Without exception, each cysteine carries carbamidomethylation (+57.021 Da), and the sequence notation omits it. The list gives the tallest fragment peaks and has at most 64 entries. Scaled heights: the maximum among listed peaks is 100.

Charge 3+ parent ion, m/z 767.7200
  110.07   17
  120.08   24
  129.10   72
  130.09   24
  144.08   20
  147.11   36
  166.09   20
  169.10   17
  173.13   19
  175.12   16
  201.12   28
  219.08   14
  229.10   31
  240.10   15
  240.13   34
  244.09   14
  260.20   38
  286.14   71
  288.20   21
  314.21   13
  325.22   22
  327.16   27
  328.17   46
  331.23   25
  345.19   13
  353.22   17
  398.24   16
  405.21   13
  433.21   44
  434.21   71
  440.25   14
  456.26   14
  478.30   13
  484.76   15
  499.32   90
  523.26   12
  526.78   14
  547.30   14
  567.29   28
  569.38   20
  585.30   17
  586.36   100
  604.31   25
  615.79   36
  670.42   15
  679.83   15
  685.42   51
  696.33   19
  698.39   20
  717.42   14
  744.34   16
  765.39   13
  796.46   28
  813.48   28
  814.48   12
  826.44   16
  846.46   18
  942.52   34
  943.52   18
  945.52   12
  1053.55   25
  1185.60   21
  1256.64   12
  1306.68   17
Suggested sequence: [Carbamyl]-RTRELQSMADQEQVSPAAIK (confident, 99%)
Mass error: -7.0 ppm
Observed mass: 2300.138 Da
What each peak is: y1-H2O 129.10 | y1-NH3 130.09 | y1 147.11 | internal PAA 240.13 | y2 260.20 | y3-NH3 314.21 | internal SPAA 327.16 | y3 331.23 | internal PAAI 353.22 | y8-H2O++ 398.24 | y5 499.32 | b8++ 523.26 | y10-H2O++ 526.78 | y6 586.36 | y7 685.42 | y8-NH3 796.46 | y8 813.48 | y9 942.52 | y10-NH3 1053.55 | y11 1185.60 | y12 1256.64

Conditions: This sample is of Homo sapiens origin. Fragmentation: HCD.